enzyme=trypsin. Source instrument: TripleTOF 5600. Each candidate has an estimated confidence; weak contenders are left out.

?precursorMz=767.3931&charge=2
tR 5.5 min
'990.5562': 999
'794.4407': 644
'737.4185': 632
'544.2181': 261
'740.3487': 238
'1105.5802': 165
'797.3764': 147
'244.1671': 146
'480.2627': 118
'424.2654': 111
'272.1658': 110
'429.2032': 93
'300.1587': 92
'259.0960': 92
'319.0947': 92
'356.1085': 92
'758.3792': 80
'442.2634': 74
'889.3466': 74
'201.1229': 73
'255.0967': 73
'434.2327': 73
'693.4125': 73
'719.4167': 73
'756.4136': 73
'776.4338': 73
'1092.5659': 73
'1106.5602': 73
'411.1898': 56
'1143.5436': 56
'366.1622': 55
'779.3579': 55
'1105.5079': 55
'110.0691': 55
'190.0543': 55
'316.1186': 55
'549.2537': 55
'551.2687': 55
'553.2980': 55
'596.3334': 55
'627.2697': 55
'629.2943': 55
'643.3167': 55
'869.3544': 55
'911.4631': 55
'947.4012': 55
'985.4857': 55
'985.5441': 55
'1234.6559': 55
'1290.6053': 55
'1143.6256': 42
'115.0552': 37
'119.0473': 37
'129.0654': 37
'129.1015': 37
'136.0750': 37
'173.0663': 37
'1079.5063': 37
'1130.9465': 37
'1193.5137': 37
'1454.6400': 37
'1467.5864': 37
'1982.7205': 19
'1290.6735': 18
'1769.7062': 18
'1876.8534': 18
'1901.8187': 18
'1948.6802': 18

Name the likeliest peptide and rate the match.
LGEEDPVGPPTPTPK (0.99)

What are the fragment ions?
129.1015 y1-H2O, 244.1671 y2, 272.1658 a3, 300.1587 b3, 411.1898 b4-H2O, 429.2032 b4, 442.2634 y4, 544.2181 b5, 553.2980 y11++, 719.4167 y7-H2O, 737.4185 y7, 740.3487 b7, 758.3792 parent-H2O++, 776.4338 y8-H2O, 779.3579 b8-H2O, 794.4407 y8, 797.3764 b8, 990.5562 y10, 1105.5802 y11, 1234.6559 y12, 1290.6053 b13